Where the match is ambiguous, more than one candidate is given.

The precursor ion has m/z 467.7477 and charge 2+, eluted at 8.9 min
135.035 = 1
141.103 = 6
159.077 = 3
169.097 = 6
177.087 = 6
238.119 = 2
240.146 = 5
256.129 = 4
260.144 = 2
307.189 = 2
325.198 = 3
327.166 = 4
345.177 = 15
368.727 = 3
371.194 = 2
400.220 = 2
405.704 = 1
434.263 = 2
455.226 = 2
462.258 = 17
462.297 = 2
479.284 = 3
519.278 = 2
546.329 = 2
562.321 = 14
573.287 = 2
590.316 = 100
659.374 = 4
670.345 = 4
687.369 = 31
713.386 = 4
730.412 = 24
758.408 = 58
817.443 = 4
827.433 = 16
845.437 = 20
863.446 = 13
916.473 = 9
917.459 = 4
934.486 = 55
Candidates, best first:
1. APRHQPASA, probability 99%
PTMs: none
Calculated monoisotopic mass: 933.4781 Da
Precursor error: +3.0 ppm
Intensity explained: 91%
Bond coverage: 8 of 8
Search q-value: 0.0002
Protein's organism: Homo sapiens
Order not shown by the fragments: none
Fragment assignments:
ion	m/z
y_2	177.087
y_4	345.177
y_8	863.446
b_2	169.097
b_3	325.198
b_4	462.258
b_5	590.316
b_6	687.369
b_7	758.408
b_8	845.437
y_2-H2O	159.077
y_4-H2O	327.166
y_5-H2O	455.226
b_3-H2O	307.189
b_5-NH3	573.287
b_6-NH3	670.345
b_7-NH3^2+	371.194
b_8-H2O	827.433
a_2	141.103
a_4	434.263
a_5	562.321
a_6	659.374
a_7	730.412
a_8	817.443
parent	934.486
PAS-H2O internal	238.119
PAS internal	256.129
PRHQ internal	519.278

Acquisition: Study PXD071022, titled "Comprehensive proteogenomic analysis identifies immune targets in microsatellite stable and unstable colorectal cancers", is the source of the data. Organism: Homo sapiens. Conditions of this sample: material: primary tumor tissue (large intestine); clinical group: mucinous adenocarcinoma; extract: HLA class I peptides (W6/32 immunoprecipitation). There was no protease digestion in this experiment. The experiment used Orbitrap Ascend as its mass spectrometer.